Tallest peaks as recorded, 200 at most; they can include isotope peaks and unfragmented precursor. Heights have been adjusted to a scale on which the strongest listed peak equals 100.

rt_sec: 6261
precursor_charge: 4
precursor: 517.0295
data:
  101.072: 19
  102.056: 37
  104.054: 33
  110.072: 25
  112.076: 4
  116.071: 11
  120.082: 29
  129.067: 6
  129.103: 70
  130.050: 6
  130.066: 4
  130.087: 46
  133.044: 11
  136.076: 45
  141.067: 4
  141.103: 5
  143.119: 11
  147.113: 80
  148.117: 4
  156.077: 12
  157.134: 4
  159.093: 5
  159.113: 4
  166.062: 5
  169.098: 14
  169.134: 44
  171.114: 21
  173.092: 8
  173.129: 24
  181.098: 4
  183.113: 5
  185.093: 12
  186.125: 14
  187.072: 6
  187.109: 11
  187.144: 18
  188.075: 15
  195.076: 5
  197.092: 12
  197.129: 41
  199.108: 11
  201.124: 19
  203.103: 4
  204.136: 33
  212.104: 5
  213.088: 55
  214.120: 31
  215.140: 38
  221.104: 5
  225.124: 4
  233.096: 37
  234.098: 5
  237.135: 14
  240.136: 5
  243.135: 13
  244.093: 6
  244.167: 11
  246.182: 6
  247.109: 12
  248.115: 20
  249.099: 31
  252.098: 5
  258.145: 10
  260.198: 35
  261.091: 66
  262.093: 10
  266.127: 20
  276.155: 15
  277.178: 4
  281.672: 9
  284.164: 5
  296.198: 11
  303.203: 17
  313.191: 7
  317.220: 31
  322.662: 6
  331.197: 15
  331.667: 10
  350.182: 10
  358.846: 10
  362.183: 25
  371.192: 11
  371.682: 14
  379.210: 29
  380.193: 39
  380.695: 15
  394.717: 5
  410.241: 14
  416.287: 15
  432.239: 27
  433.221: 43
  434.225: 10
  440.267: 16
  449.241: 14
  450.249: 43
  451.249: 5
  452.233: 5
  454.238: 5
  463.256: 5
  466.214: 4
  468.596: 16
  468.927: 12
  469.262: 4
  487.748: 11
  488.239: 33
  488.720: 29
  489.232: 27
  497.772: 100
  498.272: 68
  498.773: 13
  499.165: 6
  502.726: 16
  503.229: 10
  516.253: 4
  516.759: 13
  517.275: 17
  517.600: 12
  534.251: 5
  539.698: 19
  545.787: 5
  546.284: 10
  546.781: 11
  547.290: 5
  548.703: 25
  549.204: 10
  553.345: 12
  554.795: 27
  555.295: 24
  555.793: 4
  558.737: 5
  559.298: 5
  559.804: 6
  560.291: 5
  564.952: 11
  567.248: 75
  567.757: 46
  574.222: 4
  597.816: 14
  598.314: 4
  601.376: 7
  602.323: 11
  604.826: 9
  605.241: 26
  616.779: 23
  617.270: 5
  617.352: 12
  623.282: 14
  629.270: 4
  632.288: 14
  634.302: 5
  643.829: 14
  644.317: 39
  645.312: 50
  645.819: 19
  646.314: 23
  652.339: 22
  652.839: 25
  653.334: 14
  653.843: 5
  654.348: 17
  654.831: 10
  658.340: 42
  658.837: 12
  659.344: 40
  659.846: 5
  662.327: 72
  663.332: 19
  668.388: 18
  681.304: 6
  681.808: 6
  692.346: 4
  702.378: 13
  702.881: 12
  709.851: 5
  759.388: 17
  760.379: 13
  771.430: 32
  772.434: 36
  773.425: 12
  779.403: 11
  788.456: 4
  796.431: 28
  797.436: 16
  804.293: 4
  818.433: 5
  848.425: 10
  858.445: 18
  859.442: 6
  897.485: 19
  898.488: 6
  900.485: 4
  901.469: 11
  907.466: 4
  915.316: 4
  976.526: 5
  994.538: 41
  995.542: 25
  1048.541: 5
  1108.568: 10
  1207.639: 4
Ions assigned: y1 (147.113), y2 (246.182), y3 (303.203), y4 (440.267), y5 (553.345), y5²⁺ (277.178), y7 (796.431), y8 (897.485), y8²⁺ (449.241), y9 (994.538), y9²⁺ (497.772), y10 (1108.568), y10²⁺ (554.795), y11 (1207.639), y13²⁺ (702.378), y13³⁺ (468.596), y17²⁺ (900.485), b2 (266.127), b3 (379.210), b4 (450.249), b6 (662.327), b6²⁺ (331.667), b7 (759.388), b7²⁺ (380.193), b8 (858.445), y1-H2O (129.103), y1-NH3 (130.087), y7-NH3 (779.403), y9-H2O (976.526), y10-H2O²⁺ (545.787), y10-NH3²⁺ (546.284), b2-H2O (248.115), b2-NH3 (249.099), b3-NH3 (362.183), b4-H2O (432.239), b4-NH3 (433.221), b6-H2O (644.317), b6-NH3 (645.312), b6-H2O²⁺ (322.662), b7-H2O²⁺ (371.192), b7-NH3²⁺ (371.682), b17-H2O²⁺ (901.469), a1 (101.072), PVV internal (296.198), VVN internal (313.191), PVVN internal (410.241), immonium H (110.072), y1 iso1 (148.117), b7²⁺ iso1 (380.695), b4-NH3 iso1 (434.225), b4 iso1 (451.249), y13³⁺ iso1 (468.927), y13³⁺ iso2 (469.262), y9²⁺ iso1 (498.272), y9²⁺ iso2 (498.773), y10-NH3²⁺ iso1 (546.781), y10²⁺ iso1 (555.295), y10²⁺ iso2 (555.793), b6-NH3 iso1 (646.314), b6 iso1 (663.332), y13²⁺ iso1 (702.881), y7 iso1 (797.436), b8 iso1 (859.442), y8 iso1 (898.488), y9 iso1 (995.542)
Putative peptide: QHLAPDPVVNPTQDLHGVK (very high)
PTMs: none
Protein: 1-phosphatidylinositol 4,5-bisphosphate phosphodiesterase eta-1 (PLCH1, Q4KWH8)
Protein positions: 1088-1106
Order not shown by the fragments: Q1-H2, P5-D6, Q13-D14

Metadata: The sample comes from Homo sapiens. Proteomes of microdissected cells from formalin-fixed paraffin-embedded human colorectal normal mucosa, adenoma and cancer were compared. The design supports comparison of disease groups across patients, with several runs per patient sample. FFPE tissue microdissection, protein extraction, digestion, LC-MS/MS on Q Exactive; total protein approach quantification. The protease used was trypsin. Spectra were acquired by HCD fragmentation.